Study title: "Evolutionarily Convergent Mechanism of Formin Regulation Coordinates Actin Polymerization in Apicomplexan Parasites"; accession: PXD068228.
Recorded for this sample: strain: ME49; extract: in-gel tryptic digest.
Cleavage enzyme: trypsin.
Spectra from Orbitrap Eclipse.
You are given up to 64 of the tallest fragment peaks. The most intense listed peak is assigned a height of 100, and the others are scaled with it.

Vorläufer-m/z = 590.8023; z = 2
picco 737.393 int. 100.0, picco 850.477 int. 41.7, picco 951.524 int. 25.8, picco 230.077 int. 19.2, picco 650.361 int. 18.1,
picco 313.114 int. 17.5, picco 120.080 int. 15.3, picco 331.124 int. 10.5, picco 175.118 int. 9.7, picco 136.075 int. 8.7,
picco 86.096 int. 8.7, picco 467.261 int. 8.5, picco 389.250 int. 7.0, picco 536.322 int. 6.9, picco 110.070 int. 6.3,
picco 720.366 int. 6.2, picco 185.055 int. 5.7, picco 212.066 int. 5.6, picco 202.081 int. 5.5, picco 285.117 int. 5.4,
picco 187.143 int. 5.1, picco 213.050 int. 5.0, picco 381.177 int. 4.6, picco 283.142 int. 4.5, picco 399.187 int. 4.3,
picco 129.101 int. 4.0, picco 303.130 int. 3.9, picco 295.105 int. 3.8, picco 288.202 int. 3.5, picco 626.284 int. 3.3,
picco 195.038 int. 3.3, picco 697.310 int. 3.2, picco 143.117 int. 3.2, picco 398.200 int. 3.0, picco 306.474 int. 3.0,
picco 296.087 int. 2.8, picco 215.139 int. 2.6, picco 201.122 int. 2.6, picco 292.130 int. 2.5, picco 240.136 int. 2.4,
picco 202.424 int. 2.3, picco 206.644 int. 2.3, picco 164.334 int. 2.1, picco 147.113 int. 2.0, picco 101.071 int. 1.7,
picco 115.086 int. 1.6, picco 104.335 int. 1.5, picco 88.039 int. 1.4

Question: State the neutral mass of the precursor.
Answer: The m/z less the proton mass (1.00728), all multiplied by 2, is 1179.590 Da.

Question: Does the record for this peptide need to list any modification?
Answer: No, none to report.

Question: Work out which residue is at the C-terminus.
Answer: Arginine, i.e. R.

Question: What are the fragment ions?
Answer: 175.118 is y(1) +R, 288.202 is y(2) +L, 389.250 is y(3) +T, 536.322 is y(4) +F, 650.361 is y(5) +N, 737.393 is y(6) +S, 850.477 is y(7) +L, 951.524 is y(8) +T, 230.077 is b(2) +DN, 331.124 is b(3) +T, 720.366 is y(6)-NH3, 467.261 is y(8)-H2O++, 212.066 is b(2)-H2O, 213.050 is b(2)-NH3, 313.114 is b(3)-H2O, 88.039 is a(1), 202.081 is a(2), 303.130 is a(3), 187.143 is internal-TL-CO, 201.122 is internal-LS, 215.139 is internal-TL, 86.096 is imm L/I, 120.080 is imm F

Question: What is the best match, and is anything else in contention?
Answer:
* DNTLSNFTLR	0.99

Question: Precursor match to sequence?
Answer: We calculate m/z 590.8015, so the error is +1.4 ppm.

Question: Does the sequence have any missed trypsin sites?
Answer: None.